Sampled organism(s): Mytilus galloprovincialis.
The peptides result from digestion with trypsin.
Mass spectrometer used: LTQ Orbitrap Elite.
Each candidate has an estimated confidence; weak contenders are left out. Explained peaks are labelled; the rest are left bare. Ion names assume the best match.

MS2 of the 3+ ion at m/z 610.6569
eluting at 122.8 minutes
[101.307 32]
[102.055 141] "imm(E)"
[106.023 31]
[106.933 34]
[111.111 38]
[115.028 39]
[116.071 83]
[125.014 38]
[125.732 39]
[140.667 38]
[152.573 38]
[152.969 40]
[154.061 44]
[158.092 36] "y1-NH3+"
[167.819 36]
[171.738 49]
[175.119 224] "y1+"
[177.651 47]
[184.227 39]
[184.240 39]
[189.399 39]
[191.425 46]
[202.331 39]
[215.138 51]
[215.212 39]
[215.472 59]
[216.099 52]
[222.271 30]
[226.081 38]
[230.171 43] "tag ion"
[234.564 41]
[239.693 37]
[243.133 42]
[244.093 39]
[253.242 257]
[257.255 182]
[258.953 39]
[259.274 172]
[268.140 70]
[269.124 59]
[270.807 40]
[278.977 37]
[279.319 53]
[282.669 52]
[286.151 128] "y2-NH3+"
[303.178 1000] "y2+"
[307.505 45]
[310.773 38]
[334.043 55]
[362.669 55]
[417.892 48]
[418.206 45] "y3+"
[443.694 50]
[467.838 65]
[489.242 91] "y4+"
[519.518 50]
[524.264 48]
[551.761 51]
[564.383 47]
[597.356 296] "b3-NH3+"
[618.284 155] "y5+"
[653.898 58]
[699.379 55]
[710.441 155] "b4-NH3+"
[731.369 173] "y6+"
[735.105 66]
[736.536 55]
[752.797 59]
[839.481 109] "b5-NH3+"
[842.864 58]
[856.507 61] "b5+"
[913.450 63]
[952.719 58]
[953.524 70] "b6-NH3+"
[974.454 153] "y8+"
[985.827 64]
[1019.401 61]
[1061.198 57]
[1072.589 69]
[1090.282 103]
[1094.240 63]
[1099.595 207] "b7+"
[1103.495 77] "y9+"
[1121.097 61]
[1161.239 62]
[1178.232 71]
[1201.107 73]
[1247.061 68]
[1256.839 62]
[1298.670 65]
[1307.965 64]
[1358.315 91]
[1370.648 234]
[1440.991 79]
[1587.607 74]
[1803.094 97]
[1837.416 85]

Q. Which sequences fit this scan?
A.
1. (tmt)-IRDLENELEADQR (confident)